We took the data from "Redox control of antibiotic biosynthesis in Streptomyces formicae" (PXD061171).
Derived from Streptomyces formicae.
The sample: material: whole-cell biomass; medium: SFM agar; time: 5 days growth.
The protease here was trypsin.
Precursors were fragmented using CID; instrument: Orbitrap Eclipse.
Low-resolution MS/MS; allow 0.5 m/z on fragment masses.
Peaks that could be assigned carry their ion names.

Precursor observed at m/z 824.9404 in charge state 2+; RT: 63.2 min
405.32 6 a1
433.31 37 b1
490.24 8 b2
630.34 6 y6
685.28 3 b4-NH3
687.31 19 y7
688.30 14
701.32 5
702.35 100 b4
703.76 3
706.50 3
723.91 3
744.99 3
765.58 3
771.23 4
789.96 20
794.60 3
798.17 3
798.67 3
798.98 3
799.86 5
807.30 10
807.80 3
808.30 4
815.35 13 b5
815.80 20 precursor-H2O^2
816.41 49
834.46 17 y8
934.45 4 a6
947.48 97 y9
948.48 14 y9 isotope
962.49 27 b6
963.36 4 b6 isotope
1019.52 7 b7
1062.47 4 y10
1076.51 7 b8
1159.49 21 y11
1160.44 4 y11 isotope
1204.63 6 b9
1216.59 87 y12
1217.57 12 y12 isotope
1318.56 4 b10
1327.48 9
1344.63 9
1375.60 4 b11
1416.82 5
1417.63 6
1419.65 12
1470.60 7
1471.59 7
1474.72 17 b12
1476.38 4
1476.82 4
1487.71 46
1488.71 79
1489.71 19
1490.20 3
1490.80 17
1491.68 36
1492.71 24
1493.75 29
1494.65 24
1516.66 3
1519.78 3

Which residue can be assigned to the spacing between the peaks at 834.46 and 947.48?
The distance between the peaks is 113.02, which fits the residue mass of leucine or isoleucine (L/I), 113.08.

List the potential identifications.
[TMTpro]-QGPDLFGGQNGVR
Confidence in the match: 99%
Not ruled out: none close